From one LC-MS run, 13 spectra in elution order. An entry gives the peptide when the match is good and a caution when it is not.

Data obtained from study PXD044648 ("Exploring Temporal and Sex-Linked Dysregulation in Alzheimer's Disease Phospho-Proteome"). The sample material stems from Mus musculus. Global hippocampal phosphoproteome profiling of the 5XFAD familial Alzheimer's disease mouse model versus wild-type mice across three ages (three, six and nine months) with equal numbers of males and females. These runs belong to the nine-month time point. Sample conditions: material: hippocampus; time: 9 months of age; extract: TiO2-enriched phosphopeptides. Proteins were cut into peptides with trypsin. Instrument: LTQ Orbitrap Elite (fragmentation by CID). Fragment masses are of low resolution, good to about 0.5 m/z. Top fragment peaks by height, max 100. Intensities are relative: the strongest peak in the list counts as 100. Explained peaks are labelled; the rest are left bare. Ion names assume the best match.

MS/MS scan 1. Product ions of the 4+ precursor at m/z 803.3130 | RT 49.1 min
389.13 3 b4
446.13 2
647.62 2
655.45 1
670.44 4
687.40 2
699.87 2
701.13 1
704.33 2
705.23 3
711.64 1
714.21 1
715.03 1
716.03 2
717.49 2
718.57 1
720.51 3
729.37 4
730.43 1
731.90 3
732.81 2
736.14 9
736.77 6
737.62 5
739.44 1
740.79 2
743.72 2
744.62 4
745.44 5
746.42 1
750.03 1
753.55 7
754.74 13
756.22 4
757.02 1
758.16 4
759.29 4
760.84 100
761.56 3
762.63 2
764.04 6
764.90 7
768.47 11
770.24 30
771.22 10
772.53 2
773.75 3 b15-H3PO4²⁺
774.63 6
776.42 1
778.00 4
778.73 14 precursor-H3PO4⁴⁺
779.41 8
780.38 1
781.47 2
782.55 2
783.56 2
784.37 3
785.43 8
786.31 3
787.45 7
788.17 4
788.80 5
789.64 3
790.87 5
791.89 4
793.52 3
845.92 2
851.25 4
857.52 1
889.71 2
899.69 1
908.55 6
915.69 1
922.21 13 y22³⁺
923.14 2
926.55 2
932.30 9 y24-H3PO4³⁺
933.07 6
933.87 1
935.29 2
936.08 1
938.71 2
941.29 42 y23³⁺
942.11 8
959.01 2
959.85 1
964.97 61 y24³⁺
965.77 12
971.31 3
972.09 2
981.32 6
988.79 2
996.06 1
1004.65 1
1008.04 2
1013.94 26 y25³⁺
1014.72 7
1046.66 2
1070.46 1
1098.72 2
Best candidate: GLM[+15.9949]AGGRPEGQYS[+79.9663]EDEDTDTEEY[+79.9663]REAK at M+1, 15% / GLM[+15.9949]AGGRPEGQYS[+79.9663]EDEDTDT[+79.9663]EEYREAK at M+1, 10% / GLM[+15.9949]AGGRPEGQYS[+79.9663]EDEDT[+79.9663]DTEEYREAK at M+1, 10% / anything else, 65%
Too few site-determining ions to place the modification firmly.
Precursor neutral mass: 3209.223 Da (M+1 peak)

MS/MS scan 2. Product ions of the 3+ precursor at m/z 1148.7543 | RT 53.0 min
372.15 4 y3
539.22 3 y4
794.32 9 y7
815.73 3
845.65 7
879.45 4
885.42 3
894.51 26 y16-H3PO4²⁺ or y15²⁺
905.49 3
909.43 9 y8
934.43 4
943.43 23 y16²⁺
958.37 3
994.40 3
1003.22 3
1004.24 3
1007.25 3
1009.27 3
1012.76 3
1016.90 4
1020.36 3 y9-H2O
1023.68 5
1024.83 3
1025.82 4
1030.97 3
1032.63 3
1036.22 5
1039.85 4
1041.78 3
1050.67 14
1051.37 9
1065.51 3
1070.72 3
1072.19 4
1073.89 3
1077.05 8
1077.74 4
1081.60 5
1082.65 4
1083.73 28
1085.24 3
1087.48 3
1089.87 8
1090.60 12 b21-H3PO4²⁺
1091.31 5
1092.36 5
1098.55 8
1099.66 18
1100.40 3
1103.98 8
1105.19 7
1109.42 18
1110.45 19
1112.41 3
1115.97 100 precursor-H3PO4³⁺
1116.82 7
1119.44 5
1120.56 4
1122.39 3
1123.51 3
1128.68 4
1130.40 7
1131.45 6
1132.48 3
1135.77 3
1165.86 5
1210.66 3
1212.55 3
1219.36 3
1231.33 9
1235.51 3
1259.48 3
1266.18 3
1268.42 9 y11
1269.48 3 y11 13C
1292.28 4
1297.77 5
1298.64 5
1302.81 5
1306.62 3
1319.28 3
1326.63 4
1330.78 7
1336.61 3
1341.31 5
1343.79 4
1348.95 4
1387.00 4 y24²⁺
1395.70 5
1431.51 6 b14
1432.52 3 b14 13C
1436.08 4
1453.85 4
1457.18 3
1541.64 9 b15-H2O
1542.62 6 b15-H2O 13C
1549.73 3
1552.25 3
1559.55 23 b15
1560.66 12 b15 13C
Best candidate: ELVGDTGSQEGDNEQPS[+79.9663]GS[+79.9663]ETEEDPSAS[+79.9663]PQK, 55% / ELVGDTGSQEGDNEQPS[+79.9663]GSET[+79.9663]EEDPSAS[+79.9663]PQK, 25% / ELVGDTGSQEGDNEQPSGS[+79.9663]ET[+79.9663]EEDPSAS[+79.9663]PQK, 10%
Too few site-determining ions to place the modification firmly.
Organism: Mus musculus | Precursor neutral mass: 3443.241 Da

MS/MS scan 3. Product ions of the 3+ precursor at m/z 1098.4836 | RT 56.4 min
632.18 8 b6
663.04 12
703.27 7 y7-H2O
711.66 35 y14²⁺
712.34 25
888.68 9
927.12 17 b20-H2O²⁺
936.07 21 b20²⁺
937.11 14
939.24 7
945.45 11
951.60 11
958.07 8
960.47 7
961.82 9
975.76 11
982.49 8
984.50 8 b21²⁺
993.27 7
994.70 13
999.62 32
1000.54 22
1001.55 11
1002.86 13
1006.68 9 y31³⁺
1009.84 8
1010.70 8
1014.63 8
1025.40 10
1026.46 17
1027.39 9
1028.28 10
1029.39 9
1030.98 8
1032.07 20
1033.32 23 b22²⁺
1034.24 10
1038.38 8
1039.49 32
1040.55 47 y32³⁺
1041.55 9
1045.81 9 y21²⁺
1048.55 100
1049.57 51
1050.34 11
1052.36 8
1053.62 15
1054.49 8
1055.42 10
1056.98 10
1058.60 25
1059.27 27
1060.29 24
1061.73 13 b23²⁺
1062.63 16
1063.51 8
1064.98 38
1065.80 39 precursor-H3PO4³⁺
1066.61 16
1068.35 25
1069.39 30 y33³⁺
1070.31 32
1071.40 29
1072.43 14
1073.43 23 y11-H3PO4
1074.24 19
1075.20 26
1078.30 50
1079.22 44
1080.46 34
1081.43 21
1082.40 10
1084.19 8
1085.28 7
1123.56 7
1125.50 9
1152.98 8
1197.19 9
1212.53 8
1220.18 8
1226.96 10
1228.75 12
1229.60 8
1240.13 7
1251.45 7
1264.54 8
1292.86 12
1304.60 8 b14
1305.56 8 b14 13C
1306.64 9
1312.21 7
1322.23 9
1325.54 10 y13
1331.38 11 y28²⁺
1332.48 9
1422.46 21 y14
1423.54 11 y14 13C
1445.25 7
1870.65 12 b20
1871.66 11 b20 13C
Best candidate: SSTEARPGTSTAGTPDGPEAPPGPDAS[+79.9663]PDASFGK at M+1, 80% / SSTEARPGTSTAGTPDGPEAPPGPDASPDAS[+79.9663]FGK at M+1, 10%
Too few site-determining ions to place the modification firmly.
Organism: Mus musculus | Precursor neutral mass: 3292.429 Da (M+1 peak)

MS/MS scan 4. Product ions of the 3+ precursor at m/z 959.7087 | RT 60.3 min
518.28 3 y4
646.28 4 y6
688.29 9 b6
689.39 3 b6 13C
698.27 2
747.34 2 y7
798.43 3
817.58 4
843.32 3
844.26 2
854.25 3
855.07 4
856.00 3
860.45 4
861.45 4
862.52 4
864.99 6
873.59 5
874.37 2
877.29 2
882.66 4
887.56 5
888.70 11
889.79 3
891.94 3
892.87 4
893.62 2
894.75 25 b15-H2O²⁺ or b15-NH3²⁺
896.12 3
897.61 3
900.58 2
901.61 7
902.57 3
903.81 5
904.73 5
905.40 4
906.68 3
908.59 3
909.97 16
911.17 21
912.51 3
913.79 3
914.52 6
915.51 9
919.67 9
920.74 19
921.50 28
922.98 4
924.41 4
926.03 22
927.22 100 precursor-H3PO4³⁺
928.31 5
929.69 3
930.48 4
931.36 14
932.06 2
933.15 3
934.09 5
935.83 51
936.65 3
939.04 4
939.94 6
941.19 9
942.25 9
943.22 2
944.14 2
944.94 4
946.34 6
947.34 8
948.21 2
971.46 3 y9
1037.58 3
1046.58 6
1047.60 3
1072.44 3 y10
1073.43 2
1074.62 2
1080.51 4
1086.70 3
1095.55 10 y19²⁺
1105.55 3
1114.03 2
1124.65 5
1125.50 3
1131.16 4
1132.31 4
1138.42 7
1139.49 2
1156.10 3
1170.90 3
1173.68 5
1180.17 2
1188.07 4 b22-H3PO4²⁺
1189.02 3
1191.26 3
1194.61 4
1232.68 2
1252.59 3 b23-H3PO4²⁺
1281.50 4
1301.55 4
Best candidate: SDISERPS[+79.9663]VDDVES[+79.9663]ETGS[+79.9663]TGALETR, 60% / SDISERPS[+79.9663]VDDVES[+79.9663]ETGST[+79.9663]GALETR, 10% / anything else, 30%
Too few site-determining ions to place the modification firmly.
Precursor neutral mass: 2876.104 Da

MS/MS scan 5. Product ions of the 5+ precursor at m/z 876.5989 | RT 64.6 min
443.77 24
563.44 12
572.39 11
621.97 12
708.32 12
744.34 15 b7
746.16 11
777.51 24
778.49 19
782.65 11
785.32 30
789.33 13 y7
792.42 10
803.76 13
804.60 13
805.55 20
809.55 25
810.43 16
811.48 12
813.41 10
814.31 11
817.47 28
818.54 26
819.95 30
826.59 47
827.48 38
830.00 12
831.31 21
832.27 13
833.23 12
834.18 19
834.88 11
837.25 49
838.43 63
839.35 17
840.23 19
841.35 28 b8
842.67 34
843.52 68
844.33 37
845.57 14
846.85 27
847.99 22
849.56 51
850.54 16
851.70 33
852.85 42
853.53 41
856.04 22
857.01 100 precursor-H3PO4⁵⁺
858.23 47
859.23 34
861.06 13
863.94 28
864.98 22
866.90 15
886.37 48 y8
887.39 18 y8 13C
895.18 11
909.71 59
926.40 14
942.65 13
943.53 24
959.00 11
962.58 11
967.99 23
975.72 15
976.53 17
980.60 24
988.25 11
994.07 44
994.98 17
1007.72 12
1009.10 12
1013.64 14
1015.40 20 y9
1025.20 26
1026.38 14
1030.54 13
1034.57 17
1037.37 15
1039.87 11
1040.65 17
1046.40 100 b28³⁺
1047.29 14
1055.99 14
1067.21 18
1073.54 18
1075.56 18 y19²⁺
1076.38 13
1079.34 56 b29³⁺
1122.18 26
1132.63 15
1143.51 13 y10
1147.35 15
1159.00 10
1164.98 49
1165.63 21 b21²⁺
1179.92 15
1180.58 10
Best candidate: TPEDISTPPEGTKPC[+57.0215]LQT[+79.9663]PVTSERGS[+79.9663]PIVQEPEEASEPK at M+1, 20% / T[+79.9663]PEDISTPPEGTKPC[+57.0215]LQTPVTSERGS[+79.9663]PIVQEPEEASEPK at M+1, 20% / TPEDISTPPEGT[+79.9663]KPC[+57.0215]LQTPVTSERGS[+79.9663]PIVQEPEEASEPK at M+1, 10% / TPEDIST[+79.9663]PPEGTKPC[+57.0215]LQTPVTSERGS[+79.9663]PIVQEPEEASEPK at M+1, 5% / anything else, 45%
Too few site-determining ions to place the modification firmly.
Precursor neutral mass: 4377.958 Da (M+1 peak)

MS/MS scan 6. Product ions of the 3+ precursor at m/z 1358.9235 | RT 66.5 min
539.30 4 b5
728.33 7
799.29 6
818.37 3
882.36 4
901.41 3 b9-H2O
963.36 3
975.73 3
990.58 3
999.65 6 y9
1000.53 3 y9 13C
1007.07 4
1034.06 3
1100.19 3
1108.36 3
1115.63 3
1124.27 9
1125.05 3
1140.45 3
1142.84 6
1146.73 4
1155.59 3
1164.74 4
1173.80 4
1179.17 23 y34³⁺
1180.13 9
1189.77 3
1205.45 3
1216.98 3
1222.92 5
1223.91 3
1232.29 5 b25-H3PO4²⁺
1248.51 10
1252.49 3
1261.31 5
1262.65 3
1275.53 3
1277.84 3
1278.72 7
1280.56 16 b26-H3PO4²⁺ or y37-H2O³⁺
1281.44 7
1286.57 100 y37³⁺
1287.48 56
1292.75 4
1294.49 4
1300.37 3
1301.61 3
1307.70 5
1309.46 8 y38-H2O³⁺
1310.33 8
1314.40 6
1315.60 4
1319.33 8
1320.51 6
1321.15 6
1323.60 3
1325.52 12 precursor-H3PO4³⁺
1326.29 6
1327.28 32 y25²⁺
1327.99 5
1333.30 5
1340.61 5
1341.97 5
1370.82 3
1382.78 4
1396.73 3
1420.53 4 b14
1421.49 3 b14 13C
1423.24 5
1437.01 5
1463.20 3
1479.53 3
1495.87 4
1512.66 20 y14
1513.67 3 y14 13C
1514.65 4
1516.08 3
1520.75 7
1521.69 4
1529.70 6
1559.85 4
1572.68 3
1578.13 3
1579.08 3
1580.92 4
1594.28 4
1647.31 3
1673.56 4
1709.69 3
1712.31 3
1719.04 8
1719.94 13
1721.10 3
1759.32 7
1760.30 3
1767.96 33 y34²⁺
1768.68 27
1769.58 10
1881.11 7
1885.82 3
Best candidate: ESPPQPPADDGAEEPGSETSDAKST[+79.9663]PTAEDVTAPLVDER at M+2, 25% / ESPPQPPADDGAEEPGSETSDAKS[+79.9663]TPTAEDVTAPLVDER at M+2, 20% / ESPPQPPADDGAEEPGS[+79.9663]ETSDAKSTPTAEDVTAPLVDER at M+2, 15% / ESPPQ[+0.9840]PPADDGAEEPGSETSDAKST[+79.9663]PTAEDVTAPLVDER at M+1, 10% / anything else, 30%
Precursor neutral mass: 4073.749 Da (M+2 peak)

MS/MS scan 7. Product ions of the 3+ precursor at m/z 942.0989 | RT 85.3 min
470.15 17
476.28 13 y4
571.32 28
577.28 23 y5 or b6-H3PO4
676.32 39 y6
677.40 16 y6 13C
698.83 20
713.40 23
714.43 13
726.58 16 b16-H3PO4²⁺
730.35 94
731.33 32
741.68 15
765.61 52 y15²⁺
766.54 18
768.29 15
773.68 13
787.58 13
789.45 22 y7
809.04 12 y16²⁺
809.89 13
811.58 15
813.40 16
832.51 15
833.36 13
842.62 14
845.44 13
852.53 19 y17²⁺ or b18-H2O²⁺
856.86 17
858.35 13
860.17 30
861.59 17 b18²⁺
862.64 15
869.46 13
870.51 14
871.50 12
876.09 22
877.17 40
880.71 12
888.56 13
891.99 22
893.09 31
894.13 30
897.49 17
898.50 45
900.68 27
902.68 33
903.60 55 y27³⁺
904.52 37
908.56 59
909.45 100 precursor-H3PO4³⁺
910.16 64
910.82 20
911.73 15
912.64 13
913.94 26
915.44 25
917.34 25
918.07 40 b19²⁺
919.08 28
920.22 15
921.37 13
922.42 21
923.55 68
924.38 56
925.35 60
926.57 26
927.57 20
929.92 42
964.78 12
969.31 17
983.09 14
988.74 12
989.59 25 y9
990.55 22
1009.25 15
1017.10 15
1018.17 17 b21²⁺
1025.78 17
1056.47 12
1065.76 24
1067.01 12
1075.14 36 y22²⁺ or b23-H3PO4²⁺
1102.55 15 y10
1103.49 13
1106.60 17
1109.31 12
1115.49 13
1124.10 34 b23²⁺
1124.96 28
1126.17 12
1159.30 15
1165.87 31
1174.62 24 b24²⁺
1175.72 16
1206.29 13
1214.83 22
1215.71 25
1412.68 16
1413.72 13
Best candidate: DS[+79.9663]AHPSASSEASSPASDGLEAIVTVTEK at M+1, 30% / DSAHPS[+79.9663]ASSEASSPASDGLEAIVTVTEK at M+1, 25% / DSAHPSAS[+79.9663]SEASSPASDGLEAIVTVTEK at M+1, 15% / DSAHPSASS[+79.9663]EASSPASDGLEAIVTVTEK at M+1, 10% / anything else, 20%
Too few site-determining ions to place the modification firmly.
Organism: Mus musculus | Precursor neutral mass: 2823.275 Da (M+1 peak)

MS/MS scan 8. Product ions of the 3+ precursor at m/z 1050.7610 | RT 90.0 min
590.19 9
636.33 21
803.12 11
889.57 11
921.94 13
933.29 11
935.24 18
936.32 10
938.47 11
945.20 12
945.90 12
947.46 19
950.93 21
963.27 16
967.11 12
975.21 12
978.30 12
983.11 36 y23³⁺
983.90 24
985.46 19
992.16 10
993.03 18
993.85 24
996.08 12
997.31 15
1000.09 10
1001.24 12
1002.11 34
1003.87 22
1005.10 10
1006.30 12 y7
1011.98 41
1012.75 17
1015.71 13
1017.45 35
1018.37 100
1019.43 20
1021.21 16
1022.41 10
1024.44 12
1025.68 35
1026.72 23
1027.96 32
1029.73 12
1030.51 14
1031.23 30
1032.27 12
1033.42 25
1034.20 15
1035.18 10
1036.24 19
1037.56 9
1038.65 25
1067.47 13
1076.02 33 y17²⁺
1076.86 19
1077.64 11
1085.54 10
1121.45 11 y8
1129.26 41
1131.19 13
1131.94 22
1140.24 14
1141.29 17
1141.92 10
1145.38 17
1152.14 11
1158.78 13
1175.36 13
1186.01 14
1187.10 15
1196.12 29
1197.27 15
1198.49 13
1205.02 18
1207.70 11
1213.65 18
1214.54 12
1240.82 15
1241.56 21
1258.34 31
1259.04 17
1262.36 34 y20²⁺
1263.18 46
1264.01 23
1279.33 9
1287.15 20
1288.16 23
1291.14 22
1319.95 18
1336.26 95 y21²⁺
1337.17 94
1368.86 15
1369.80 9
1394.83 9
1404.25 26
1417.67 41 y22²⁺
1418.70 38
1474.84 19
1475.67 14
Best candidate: TTLYFDEEPELEMESLTDS[+79.9663]PEDRS[+79.9663]R at M+1, 35% / TTLYFDEEPELEMES[+79.9663]LTDS[+79.9663]PEDRSR at M+1, 25% / TTLYFDEEPELEMESLT[+79.9663]DS[+79.9663]PEDRSR at M+1, 10% / TTLYFDEEPELEMES[+79.9663]LTDSPEDRS[+79.9663]R at M+1, 5% / anything else, 25%
Too few site-determining ions to place the modification firmly.
Precursor neutral mass: 3149.261 Da (M+1 peak)

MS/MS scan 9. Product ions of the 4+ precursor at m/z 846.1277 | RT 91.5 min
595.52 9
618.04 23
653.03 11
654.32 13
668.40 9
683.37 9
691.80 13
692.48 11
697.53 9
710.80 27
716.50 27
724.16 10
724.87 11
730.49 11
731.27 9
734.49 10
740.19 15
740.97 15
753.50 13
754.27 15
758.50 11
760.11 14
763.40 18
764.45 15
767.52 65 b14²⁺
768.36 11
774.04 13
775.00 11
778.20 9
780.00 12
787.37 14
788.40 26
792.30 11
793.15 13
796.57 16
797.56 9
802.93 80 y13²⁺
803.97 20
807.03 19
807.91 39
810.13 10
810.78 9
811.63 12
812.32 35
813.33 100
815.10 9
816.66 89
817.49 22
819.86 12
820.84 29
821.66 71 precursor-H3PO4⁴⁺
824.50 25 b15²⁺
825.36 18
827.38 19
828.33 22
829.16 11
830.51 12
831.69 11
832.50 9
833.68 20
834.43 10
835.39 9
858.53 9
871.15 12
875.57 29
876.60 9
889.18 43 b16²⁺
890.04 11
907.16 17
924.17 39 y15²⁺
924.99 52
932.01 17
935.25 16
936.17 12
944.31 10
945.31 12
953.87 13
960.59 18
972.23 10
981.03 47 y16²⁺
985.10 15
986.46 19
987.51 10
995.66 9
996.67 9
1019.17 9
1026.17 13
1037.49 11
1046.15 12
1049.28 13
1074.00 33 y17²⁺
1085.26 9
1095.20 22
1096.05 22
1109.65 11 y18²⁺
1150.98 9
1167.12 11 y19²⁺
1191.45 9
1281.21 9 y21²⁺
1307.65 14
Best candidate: KVPVPEGLDLDAWINEPPS[+79.9663]DS[+79.9663]ESEDEKPK at M+1, 50% / KVPVPEGLDLDAWINEPPS[+79.9663]DSES[+79.9663]EDEKPK at M+1, 20% / KVPVPEGLDLDAWINEPPSDS[+79.9663]ES[+79.9663]EDEKPK at M+1, 15% / anything else, 15%
Too few site-determining ions to place the modification firmly.
Organism: Mus musculus | Precursor neutral mass: 3380.482 Da (M+1 peak)

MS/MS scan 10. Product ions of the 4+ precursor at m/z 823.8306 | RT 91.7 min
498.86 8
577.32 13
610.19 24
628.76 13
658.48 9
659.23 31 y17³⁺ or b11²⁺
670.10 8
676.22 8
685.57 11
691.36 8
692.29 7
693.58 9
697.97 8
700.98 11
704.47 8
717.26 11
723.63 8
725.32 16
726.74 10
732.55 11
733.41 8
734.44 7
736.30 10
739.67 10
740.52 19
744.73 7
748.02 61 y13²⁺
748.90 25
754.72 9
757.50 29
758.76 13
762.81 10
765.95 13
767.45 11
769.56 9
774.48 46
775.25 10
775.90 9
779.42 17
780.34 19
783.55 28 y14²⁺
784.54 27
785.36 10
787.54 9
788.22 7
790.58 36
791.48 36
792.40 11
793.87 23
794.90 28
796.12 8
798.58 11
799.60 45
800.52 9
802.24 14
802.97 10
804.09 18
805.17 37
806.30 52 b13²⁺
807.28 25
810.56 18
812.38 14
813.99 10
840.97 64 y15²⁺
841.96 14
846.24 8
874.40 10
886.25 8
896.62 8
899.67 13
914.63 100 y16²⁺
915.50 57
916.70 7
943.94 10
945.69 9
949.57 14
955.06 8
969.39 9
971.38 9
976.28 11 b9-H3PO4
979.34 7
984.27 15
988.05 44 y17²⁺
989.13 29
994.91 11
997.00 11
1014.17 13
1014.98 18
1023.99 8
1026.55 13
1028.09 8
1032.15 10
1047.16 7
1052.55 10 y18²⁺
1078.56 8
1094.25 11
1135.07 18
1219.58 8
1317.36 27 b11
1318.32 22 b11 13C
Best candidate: GDMS[+79.9663]DEDDENEFFDAPEIITM[+15.9949]PENLGHK at M+1, 80% / GDMS[+79.9663]DEDDENEFFDAP[+15.9949]EIITMPENLGHK at M+1, 5% / anything else, 15%
Too few site-determining ions to place the modification firmly.
Organism: Mus musculus | Precursor neutral mass: 3291.293 Da (M+1 peak)

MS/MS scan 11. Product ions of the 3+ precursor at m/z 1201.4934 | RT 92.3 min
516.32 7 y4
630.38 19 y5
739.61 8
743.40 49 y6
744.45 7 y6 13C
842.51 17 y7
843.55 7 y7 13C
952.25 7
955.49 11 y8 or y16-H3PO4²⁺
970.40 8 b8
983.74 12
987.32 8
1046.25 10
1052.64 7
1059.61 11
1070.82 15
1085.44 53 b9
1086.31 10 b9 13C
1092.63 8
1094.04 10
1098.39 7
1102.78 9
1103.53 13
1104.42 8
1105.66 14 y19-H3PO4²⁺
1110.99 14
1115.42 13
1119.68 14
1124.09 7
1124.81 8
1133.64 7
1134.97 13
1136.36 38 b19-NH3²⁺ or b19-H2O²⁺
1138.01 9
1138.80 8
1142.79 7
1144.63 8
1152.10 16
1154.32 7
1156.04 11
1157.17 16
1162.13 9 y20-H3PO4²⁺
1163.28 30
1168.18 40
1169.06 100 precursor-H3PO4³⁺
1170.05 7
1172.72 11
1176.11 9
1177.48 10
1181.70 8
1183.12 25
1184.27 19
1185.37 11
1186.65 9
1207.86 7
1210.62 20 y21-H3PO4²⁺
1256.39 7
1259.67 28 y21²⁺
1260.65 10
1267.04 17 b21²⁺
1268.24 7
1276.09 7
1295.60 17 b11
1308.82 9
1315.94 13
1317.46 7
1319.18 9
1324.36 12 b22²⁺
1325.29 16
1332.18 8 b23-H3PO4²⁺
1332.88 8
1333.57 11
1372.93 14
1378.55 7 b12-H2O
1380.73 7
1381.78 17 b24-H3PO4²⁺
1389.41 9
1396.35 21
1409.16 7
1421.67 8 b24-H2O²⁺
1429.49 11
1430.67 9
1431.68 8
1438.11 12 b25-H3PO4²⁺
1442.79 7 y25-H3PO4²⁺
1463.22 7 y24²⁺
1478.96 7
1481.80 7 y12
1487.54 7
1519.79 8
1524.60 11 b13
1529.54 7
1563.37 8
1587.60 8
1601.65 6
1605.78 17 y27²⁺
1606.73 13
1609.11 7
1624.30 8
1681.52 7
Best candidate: KS[+79.9663]PDLGEYDPLTQADS[+79.9663]DES[+79.9663]EDDLVLNLQQK, 75% / KS[+79.9663]PDLGEYDPLT[+79.9663]QADSDES[+79.9663]EDDLVLNLQQK, 10% / anything else, 15%
Too few site-determining ions to place the modification firmly.
Organism: Mus musculus | Precursor neutral mass: 3601.458 Da

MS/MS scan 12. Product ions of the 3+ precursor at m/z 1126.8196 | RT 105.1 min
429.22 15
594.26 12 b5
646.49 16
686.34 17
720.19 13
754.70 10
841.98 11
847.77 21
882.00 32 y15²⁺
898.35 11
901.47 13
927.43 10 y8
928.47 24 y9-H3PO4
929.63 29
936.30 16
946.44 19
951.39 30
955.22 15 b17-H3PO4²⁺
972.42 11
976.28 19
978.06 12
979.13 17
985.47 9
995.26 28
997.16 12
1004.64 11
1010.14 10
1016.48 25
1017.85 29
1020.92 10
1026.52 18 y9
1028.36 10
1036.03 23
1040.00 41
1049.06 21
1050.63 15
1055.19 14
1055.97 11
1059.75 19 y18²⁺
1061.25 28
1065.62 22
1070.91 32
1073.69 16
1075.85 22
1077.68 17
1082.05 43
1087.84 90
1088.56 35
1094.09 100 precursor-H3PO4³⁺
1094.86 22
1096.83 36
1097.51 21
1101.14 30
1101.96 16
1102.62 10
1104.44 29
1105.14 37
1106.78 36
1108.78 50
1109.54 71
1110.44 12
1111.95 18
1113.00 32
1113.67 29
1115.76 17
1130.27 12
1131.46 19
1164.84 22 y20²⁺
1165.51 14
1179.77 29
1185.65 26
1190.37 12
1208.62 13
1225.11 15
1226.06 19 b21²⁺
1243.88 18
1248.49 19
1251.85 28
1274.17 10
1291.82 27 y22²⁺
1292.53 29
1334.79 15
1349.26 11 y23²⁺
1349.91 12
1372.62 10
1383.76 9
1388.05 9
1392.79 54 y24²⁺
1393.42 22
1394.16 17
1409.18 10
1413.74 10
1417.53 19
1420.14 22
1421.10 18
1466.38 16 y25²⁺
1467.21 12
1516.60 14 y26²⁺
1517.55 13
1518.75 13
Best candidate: ESETFSDSS[+79.9663]PIEIIDEFPTFVSAKDDS[+79.9663]PK at M+1, 35% / ESETFSDS[+79.9663]S[+79.9663]PIEIIDEFPTFVSAKDDSPK at M+1, 15% / ESETFSDSS[+79.9663]PIEIIDEFPTFVS[+79.9663]AKDDSPK at M+1, 10% / ESETFSDS[+79.9663]SPIEIIDEFPTFVSAKDDS[+79.9663]PK at M+1, 10% / anything else, 30%
Too few site-determining ions to place the modification firmly.
Precursor neutral mass: 3377.437 Da (M+1 peak)

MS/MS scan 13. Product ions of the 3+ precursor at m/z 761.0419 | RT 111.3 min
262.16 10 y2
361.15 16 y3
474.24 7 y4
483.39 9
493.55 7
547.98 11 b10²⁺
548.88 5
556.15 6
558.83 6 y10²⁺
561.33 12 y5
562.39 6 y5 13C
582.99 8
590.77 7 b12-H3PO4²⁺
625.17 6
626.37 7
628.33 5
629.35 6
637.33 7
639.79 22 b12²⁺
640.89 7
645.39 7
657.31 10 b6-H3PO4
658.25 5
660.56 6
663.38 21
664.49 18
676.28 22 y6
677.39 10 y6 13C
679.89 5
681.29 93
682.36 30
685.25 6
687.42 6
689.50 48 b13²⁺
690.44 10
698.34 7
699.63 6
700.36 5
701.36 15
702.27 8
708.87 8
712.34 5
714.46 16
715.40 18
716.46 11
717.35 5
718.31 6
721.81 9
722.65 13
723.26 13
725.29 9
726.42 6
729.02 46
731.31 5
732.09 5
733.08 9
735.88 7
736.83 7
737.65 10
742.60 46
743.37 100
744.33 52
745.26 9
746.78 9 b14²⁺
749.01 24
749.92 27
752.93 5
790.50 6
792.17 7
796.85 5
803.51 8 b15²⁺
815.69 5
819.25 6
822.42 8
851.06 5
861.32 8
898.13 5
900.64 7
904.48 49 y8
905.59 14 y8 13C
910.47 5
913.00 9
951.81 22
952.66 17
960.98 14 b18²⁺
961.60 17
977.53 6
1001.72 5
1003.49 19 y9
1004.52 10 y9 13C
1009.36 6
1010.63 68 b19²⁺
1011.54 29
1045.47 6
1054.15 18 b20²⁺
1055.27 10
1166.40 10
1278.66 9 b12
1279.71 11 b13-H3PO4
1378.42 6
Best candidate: T[+79.9663]PESFLGPNAALVDLDSLVSR, 75% / TPES[+79.9663]FLGPNAALVDLDSLVSR, 15%
Too few site-determining ions to place the modification firmly.
Organism: Mus musculus | Precursor neutral mass: 2280.104 Da